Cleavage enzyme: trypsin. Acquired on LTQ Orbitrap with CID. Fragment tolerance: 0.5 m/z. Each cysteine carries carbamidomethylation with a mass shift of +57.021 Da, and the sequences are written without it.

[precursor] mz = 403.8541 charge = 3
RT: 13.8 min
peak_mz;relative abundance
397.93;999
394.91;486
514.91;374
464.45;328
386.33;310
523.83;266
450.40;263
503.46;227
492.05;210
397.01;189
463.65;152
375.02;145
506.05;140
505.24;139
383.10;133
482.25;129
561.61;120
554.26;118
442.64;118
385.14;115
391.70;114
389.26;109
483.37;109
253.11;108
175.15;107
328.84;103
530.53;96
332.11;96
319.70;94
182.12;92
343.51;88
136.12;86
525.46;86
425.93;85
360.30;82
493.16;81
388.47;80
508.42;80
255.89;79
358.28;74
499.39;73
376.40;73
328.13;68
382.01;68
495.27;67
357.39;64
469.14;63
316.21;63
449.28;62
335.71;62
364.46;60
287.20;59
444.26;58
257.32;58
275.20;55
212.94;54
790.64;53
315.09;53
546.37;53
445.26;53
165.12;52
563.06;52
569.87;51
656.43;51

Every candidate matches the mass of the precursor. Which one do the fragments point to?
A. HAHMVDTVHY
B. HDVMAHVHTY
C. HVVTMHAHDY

B: HDVMAHVHTY.

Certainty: probable, 95%
Annotation: 182.12 y1+ | 656.43 y5+ | 328.84 y5++ | 364.46 y6++ | 253.11 b2+ | 554.26 b5+ | 464.45 b8++ | 514.91 b9++ | 397.93 precursor-H2O+++ | 136.12 Y immonium